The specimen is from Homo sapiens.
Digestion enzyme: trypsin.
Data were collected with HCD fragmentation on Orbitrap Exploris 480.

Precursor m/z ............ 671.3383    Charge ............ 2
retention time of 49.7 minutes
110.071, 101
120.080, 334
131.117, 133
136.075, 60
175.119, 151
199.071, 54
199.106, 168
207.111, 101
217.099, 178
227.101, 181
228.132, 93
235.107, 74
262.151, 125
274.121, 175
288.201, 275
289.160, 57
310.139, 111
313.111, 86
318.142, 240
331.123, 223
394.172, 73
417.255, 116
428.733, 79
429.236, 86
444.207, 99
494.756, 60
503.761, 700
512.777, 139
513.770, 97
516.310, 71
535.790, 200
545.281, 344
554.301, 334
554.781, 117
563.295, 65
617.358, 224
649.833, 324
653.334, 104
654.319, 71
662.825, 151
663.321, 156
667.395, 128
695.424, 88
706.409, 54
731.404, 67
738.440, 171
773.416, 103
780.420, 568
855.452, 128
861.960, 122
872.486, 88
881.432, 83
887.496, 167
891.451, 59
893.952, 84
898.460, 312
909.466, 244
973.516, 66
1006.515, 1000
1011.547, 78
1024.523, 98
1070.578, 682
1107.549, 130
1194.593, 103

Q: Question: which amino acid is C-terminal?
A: That is arginine (R).

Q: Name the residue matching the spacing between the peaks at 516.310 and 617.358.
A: The observed gap, 101.048, agrees with the residue mass of threonine (T), 101.048.

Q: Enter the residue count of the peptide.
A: Peptide length = 11 residues.

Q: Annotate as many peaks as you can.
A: imm F 120.080, imm Y 136.075, y1 175.119, int TP 199.106, a2 207.111, b2-H2O 217.099, int PE 227.101, b2 235.107, y2 288.201, b3-H2O 318.142, y8-H2O++ 494.756, y8++ 503.761, y4 516.310, y9-H2O++ 545.281, y5 617.358, p-NH3++ 662.825, p-NH3++ isotope 663.321, y6 780.420, y7-H2O 891.451, y7 909.466, y8 1006.515, y10 1194.593

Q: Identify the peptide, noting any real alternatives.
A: {"FSTPEYTVELR": "near certain"}

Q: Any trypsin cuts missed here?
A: Missed sites: 0.

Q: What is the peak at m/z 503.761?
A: The ion observed at m/z 503.761 is y8++. It represents the last 8 residues (PEYTVELR), charge 2+.